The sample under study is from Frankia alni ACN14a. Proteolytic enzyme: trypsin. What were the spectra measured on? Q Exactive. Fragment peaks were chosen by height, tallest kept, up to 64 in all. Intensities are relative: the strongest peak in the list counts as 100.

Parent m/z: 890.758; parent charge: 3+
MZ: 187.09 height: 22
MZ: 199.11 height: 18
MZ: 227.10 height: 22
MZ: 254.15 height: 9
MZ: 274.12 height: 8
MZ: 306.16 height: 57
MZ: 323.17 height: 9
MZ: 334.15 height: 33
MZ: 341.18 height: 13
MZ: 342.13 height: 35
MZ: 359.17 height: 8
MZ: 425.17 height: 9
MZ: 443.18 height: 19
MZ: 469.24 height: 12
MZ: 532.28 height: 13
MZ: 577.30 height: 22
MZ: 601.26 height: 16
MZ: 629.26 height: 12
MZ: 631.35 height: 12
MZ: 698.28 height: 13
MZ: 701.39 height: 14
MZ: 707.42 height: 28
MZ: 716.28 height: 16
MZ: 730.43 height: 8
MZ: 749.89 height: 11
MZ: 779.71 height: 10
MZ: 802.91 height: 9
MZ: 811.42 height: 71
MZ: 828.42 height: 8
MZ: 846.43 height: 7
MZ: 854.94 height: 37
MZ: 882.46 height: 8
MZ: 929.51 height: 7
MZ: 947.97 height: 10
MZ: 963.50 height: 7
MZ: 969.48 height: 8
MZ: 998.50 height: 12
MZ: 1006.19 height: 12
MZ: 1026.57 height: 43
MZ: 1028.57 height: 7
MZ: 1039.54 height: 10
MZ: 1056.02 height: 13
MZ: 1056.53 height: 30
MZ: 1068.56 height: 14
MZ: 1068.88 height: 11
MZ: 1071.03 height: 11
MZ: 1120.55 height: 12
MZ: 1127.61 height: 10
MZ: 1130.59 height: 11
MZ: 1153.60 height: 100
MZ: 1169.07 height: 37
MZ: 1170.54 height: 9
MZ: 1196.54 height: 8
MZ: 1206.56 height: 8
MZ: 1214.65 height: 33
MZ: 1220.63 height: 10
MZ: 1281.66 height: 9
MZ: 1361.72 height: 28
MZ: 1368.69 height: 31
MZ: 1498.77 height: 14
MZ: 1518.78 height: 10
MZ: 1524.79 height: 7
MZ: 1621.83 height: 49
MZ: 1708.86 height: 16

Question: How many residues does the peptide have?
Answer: Its length is 22 residues.

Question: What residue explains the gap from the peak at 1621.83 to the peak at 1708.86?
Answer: A gap of 87.03 fits serine (S), residue mass 87.03.

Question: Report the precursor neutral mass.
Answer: First m/z − 1.00728, then × 3: 2669.252 Da.

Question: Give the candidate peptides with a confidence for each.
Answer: FWPEDTWSPGVSQPSFDKQYIR
ID confidence: almost certain, 99%

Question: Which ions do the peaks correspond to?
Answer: 199.11 int(PE-CO) | 227.10 int(PE) | 254.15 int(PGV) | 274.12 int(WS) | 306.16 a2 | 334.15 b2 | 341.18 int(SPGV) | 342.13 int(PED) | 443.18 int(PEDT) | 469.24 int(PGVSQ) | 577.30 y9(2+) | 629.26 int(PEDTW) | 707.42 y5 | 716.28 int(PEDTWS) | 779.71 y20(3+) | 802.91 y14-NH3(2+) | 811.42 y14(2+) | 846.43 y15-NH3(2+) | 854.94 y15(2+) | 947.97 y16(2+) | 998.50 y17(2+) | 1056.02 y18(2+) | 1056.53 y18(2+)+i | 1153.60 y9 | 1169.07 y20(2+) | 1281.66 y10 | 1368.69 y11 | 1524.79 y13 | 1621.83 y14 | 1708.86 y15